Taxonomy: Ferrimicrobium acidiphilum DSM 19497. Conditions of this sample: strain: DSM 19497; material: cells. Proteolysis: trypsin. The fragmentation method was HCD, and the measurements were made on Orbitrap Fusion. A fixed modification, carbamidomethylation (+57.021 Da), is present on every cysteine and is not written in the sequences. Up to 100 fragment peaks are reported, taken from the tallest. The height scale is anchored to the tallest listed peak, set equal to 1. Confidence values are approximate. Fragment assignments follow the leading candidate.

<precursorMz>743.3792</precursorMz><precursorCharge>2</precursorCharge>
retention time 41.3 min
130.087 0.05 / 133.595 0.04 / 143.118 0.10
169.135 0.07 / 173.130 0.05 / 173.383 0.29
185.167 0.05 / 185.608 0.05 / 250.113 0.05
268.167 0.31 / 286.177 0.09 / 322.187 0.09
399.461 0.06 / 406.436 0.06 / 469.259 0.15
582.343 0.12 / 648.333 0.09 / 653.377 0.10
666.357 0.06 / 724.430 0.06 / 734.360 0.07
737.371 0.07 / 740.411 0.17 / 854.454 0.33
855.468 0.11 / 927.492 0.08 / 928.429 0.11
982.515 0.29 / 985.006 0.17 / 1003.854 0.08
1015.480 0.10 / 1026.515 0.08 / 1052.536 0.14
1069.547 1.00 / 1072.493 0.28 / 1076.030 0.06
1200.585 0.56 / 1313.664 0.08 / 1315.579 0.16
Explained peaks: 1069.547 -> y9; 1200.585 -> y10; 854.454 -> y7; 268.167 -> b3-H2O; 982.515 -> y8; 740.411 -> y6; 469.259 -> y3; 582.343 -> y4; 653.377 -> y5; 286.177 -> b3; 648.333 -> y11-H2O^2; 322.187 -> y2; 1313.664 -> y11
Peptide: ATLMSQNSALFFR - 99%
Modified residues: none
Chemical formula: C66H104N18O19S
Error: -0.5 ppm
Backbone bonds with an ion: 10 of 12
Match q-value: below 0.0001
Source protein: N-acetylglucosaminyl-diphospho-decaprenol L-rhamnosyltransferase (wbbL3, A0A0D8FVD5)
Position in protein: 366-378
Species: Ferrimicrobium acidiphilum
Measured neutral mass: 1484.744 Da
Order not fixed by the main ion series: A1-T2, F12-R13